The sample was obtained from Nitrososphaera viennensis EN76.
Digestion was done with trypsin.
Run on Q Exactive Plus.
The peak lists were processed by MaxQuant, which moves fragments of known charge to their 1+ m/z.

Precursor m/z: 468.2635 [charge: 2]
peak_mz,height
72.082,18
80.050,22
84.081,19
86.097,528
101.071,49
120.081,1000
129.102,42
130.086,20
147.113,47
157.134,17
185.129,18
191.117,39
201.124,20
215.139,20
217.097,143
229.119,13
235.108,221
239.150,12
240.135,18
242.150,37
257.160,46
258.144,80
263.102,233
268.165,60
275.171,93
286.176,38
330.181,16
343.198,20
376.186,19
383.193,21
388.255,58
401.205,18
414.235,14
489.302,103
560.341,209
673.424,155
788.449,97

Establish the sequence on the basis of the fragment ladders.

The 2+ precursor at m/z 468.2635 corresponds to a neutral mass of 934.512 Da.

The y series is read from the C-terminus and starts from water plus a proton (19.018):
y1 147.113: +128.095 = K
y2 275.171: +128.058 = Q
y3 388.255: +113.084 = L/I
y4 489.302: +101.047 = T
y5 560.341: +71.039 = A
y6 673.424: +113.083 = L/I
y7 788.449: +115.025 = D
Step from the final y ion to the whole peptide (MH+): 147.07 = F

Take a proton (1.007) as the start and read the b series from the N-terminus:
b2 263.102: +262.095 = a gap that could be D + F, or M + M
b3 376.186: +113.084 = L/I

The peptide matched here is FDIATLQK; its mass is calculated as 934.512 Da. The masses do not tell L from I, so that choice is not read from the ladders.

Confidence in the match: almost certain, 99%
Ions assigned:
mz,ion
120.08,imm F
86.10,imm L/I
263.10,b2
235.11,a2
560.34,y5
673.42,y6
489.30,y4
788.45,y7
275.17,y2
258.14,y2-NH3
268.17,int(IAT-H2O)
388.26,y3
101.07,imm Q
147.11,y1
257.16,y2-H2O
129.10,y1-H2O
286.18,int(IAT)
242.15,int(LQ)
130.09,y1-NH3
215.14,int(TL)
201.12,int(DI-CO)
343.20,int(TLQ)
376.19,b3
84.08,imm K-NH3
401.21,int(DIAT)
185.13,int(IA)
157.13,int(IA-CO)
414.24,int(ATLQ)
229.12,int(DI)